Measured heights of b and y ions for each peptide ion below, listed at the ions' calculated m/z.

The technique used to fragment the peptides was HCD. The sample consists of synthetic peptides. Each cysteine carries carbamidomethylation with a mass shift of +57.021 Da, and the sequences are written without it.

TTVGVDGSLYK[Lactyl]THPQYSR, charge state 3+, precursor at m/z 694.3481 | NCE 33
175.119:0.118 = y(1)
203.103:0.315 = b(2)
262.151:0.085 = y(2)
302.171:0.038 = b(3)
325.666:0.015 = y(5)++
359.193:0.114 = b(4)
394.196:0.030 = y(6)++
425.214:0.074 = y(3)
444.720:0.019 = y(7)++
458.261:0.032 = b(5)
544.778:0.093 = y(8)++
553.273:0.050 = y(4)
626.309:0.213 = y(9)++
650.326:1.000 = y(5)
682.852:0.123 = y(10)++
726.367:0.082 = y(11)++
754.878:0.308 = y(12)++
787.385:0.415 = y(6)
812.392:0.391 = y(13)++
861.926:0.084 = y(14)++
888.432:0.525 = y(7)
890.437:0.385 = y(15)++
939.971:0.115 = y(16)++
1088.548:0.372 = y(8)
1251.612:0.372 = y(9)
1364.696:0.095 = y(10)
1451.728:0.036 = y(11)
1508.749:0.037 = y(12)
1623.776:0.040 = y(13)

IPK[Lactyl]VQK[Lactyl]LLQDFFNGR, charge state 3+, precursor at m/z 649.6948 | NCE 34
175.119:0.220 = y(1)
211.144:0.052 = b(2)
232.140:0.095 = y(2)
320.664:0.038 = y(5)++
346.183:0.172 = y(3)
378.177:0.045 = y(6)++
411.260:0.190 = b(3)
419.755:0.579 = b(6)++
493.252:0.438 = y(4)
510.329:0.215 = b(4)
638.387:0.355 = b(5)
640.320:0.854 = y(5)
755.347:1.000 = y(6)
838.503:0.834 = b(6)
883.406:0.980 = y(7)
951.587:0.527 = b(7)
996.490:0.488 = y(8)
1064.671:0.083 = b(8)
1109.574:0.090 = y(9)

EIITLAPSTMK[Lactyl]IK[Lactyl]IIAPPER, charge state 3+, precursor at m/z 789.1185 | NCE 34
175.119:0.143 = y(1)
243.134:0.031 = b(2)
249.637:0.036 = y(4)++
401.214:0.040 = y(3)
498.267:1.000 = y(4)
569.304:0.311 = y(5)
682.388:0.308 = y(6)
795.472:0.286 = y(7)
862.984:0.032 = y(14)++
995.588:0.328 = y(8)
1108.672:0.203 = y(9)
1308.789:0.166 = y(10)
1439.829:0.043 = y(11)
1540.877:0.037 = y(12)
1724.962:0.065 = y(14)

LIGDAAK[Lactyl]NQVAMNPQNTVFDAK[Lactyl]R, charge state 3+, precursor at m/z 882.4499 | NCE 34
175.119:0.733 = y(1)
375.235:0.145 = y(2)
446.272:0.868 = y(3)
561.299:0.275 = y(4)
708.367:1.000 = y(5)
782.383:0.561 = y(13)++
807.436:0.582 = y(6)
812.412:0.339 = b(15)++
855.457:0.101 = b(8)
908.484:0.423 = y(7)
1022.527:0.515 = y(8)